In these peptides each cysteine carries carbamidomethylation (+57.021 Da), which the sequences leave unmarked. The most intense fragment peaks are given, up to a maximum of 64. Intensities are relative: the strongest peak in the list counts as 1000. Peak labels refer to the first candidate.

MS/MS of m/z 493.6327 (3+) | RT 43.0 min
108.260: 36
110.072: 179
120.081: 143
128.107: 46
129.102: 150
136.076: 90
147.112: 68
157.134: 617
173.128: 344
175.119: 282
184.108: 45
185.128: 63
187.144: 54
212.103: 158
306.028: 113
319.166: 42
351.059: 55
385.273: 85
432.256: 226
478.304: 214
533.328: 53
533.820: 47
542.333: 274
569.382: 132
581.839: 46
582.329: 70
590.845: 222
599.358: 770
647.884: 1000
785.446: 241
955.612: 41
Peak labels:
  157.134 a2
  175.119 y1
  184.108 internal PN-CO
  185.128 b2
  212.103 internal PN
  385.273 y6(2+)
  432.256 y11(3+)
  478.304 y8(2+)
  533.328 y9-H2O(2+)
  533.820 y9-NH3(2+)
  542.333 y9(2+)
  590.845 y10-NH3(2+)
  599.358 y10(2+)
  647.884 y11(2+)
  955.612 y8
Best match: AIPNQGEILVIRR 99%
Modifications: none
Bonds covered: 6 of 12
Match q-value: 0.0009
Protein: Dynamin-2 (DNM2, P50570)
Position in protein: 511-523
Organism: Homo sapiens
Measured neutral mass: 1477.876 Da
Residues the ladder does not order: A1-I2, G6-E7, I8-R12

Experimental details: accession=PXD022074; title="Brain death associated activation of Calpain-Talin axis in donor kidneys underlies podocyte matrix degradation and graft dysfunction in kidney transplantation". The specimen is from Homo sapiens. The sample: run type: fraction series; material: kidney cortex biopsy, pooled; fraction: gel slice 07. The proteins had been digested by trypsin. Instrument = Q Exactive HF.